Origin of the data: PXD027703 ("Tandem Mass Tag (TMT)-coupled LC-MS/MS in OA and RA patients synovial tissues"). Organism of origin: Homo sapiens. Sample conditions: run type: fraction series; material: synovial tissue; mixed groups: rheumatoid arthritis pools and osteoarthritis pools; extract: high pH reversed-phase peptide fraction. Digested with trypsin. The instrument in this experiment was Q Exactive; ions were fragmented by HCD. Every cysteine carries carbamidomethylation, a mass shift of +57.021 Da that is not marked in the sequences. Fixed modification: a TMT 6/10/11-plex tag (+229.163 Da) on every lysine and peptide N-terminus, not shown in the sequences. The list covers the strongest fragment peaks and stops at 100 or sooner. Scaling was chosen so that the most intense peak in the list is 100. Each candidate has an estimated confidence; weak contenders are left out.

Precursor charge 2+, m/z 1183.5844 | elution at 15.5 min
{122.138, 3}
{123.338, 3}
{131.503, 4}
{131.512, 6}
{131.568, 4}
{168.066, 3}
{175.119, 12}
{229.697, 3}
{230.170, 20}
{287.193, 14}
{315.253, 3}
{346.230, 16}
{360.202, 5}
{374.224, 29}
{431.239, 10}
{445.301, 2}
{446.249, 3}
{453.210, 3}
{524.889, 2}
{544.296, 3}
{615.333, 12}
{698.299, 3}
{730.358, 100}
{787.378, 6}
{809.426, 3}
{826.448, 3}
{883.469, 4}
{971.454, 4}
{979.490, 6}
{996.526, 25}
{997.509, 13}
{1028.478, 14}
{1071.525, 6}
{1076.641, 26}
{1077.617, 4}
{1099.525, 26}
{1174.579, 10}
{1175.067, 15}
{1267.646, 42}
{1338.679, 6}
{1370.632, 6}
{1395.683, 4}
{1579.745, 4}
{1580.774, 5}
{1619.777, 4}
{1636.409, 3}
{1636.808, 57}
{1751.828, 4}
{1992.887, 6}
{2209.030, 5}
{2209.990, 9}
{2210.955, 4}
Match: GSP(+15.99)GADGP(+15.99)AGAP(+15.99)GTP(+15.99)GPQGIAGQR [0.75]
Measured neutral mass: 2365.154 Da
Fragment ions:
y1: 175.119
whole tag: 230.170
b1: 287.193
a2: 346.230
y3: 360.202
b2: 374.224
y4: 431.239
int P(+15.99)GPQG: 453.210
b4: 544.296
b5: 615.333
b6: 730.358
b7: 787.378
y8-NH3: 809.426
y8: 826.448
y9: 883.469
b9: 971.454
y10-NH3: 979.490
y10: 996.526
b10: 1028.478
a11: 1071.525
b11: 1099.525
p-H2O²⁺: 1174.579
p-NH3²⁺: 1175.067
y13: 1267.646
y14: 1338.679
b14: 1370.632
y15: 1395.683
b17-H2O: 1619.777
y18: 1636.808
y19: 1751.828